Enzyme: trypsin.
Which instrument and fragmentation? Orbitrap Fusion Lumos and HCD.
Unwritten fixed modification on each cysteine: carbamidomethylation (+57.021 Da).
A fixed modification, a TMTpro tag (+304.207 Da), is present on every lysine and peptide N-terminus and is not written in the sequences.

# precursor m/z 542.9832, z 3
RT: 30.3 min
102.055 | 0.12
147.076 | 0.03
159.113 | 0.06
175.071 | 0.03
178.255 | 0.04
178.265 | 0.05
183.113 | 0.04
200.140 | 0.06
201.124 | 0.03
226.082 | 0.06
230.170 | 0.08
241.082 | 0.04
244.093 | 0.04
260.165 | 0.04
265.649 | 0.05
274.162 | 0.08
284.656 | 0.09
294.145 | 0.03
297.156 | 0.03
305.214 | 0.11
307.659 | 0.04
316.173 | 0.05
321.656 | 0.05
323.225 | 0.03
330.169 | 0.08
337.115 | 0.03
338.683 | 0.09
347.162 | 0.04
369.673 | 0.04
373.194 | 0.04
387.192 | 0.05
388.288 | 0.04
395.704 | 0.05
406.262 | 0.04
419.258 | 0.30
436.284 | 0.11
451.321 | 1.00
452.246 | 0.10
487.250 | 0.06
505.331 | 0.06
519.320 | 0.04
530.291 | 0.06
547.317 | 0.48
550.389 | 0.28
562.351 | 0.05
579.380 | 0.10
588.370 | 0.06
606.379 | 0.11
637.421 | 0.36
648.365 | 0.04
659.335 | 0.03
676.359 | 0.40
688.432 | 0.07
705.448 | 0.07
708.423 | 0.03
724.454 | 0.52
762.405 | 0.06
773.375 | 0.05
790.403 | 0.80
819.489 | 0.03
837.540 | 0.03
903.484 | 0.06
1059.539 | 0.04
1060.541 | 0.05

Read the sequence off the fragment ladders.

The precursor ion at m/z 542.9832 carries charge 3+, so its neutral mass is 1625.928 Da.

With water plus a proton (19.018) as the starting point, the y ladder from the C-terminus reads:
y1 451.321: +432.303 = K(+304.21)
y2 550.389: +99.068 = V
y3 637.421: +87.032 = S
y4 724.454: +87.033 = S
y5 837.540: +113.086 = L/I
MH+ exceeds the last y ion by 789.40, corresponding to residues left unassigned

With a proton (1.007) as the starting point, the b ladder from the N-terminus reads:
b1 419.258: +418.251 = N with the terminal +304.21
b2 547.317: +128.059 = Q
b3 676.359: +129.042 = E
b4 790.403: +114.044 = N
b5 903.484: +113.081 = L/I

We match the spectrum to NQENISSVK, calculated mass 1625.923 Da. The masses do not tell L from I, so that choice is not read from the ladders.

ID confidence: firm
Peak identities: immonium E = 102.055; internal-SS-CO = 147.076; internal-SS = 175.071; internal-IS-H2O = 183.113; internal-IS = 201.124; internal-EN-H2O = 226.082; internal-EN = 244.093; intact tag = 305.214; b1+ = 419.258; y1+ = 451.321; a2+ = 519.320; b2-NH3+ = 530.291; b2+ = 547.317; y2+ = 550.389; y3+ = 637.421; a3+ = 648.365; b3-NH3+ = 659.335; b3+ = 676.359; y4+ = 724.454; a4+ = 762.405; b4-NH3+ = 773.375; b4+ = 790.403; y5+ = 837.540; b5+ = 903.484; b7-H2O+ = 1059.539; b7-H2O+ M+1 = 1060.541